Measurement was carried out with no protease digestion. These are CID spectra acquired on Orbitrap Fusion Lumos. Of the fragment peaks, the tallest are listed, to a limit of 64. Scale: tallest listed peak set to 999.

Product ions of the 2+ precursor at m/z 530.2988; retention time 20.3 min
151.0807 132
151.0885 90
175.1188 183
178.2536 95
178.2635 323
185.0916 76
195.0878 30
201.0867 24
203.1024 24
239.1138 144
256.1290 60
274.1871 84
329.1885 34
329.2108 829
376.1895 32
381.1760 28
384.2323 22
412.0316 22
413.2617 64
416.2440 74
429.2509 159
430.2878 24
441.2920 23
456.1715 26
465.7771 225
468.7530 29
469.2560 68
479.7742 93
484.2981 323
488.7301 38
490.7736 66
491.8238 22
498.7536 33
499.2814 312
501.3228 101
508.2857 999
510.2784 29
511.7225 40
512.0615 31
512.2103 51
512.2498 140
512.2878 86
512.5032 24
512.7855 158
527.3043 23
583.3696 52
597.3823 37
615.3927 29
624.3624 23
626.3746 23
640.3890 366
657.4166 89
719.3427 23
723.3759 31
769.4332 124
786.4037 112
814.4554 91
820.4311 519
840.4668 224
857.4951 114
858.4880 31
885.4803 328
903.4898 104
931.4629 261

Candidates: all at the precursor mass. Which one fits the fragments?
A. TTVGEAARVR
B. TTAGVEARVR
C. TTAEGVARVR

TTAEGVARVR, option C. Matching b and y ions: 10 for A, 10 for B and 12 for C.

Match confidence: almost certain, 99%
Identified fragments: 175.12: y1 +R | 274.19: y2 +V | 430.29: y3 +R | 501.32: y4 +A | 657.42: y6 +GV | 329.21: y6^2+ | 857.50: y8 +AE | 429.25: y8^2+ | 479.77: y9^2+ +T | 203.10: b2 +TT | 786.40: b8 | 885.48: b9 +V | 413.26: y3-NH3 | 484.30: y4-NH3 | 583.37: y5-NH3 | 640.39: y6-NH3 | 769.43: y7-NH3 | 840.47: y8-NH3 | 185.09: b2-H2O | 256.13: b3-H2O | 201.09: internal-AE | 384.23: internal-GVAR